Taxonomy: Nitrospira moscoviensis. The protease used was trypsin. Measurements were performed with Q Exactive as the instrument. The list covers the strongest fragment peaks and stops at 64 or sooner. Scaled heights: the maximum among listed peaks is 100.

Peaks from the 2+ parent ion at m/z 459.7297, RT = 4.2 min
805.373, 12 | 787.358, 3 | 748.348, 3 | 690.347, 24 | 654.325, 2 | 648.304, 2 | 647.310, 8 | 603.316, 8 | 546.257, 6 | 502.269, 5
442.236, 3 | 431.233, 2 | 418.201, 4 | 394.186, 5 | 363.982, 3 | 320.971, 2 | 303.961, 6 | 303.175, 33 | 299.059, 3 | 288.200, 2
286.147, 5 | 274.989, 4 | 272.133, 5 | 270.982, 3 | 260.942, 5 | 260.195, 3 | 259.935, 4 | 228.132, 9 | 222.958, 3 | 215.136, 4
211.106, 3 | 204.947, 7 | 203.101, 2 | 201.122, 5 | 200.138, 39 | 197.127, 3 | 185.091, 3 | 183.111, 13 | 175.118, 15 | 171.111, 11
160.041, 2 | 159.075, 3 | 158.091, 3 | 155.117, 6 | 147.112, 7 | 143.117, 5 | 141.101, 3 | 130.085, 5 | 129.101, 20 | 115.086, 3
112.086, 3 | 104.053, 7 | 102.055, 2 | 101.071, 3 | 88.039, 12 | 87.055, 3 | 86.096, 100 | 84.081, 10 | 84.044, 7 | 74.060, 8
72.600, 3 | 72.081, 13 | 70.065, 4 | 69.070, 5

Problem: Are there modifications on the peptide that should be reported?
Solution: None to report.

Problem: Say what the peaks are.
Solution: {"175.118": "y1", "303.175": "y2", "418.201": "y3", "546.257": "y4", "647.310": "y5", "748.348": "y6", "805.373": "y7", "171.111": "b2", "158.091": "y1-NH3", "286.147": "y2-NH3", "787.358": "y7-H2O", "394.186": "y7-H2O²⁺", "143.117": "a2", "159.075": "int. GT", "185.091": "int. TT-H2O", "203.101": "int. TT", "74.060": "immonium T", "84.044": "immonium Q-NH3", "86.096": "immonium L/I", "88.039": "immonium D", "101.071": "immonium Q", "112.086": "immonium R-NH3"}

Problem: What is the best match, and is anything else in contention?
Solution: IGTTQDQR (90%)

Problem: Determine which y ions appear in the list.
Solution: y1, y2, y3, y4, y5, y6 and y7.

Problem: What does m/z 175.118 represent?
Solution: That's y1 at m/z 175.118, in other words the last residue (R), charge 1+.

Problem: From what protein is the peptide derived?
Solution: RNA polymerase sigma factor (rpoH, A0A0K2G9U6), residues 169 to 176.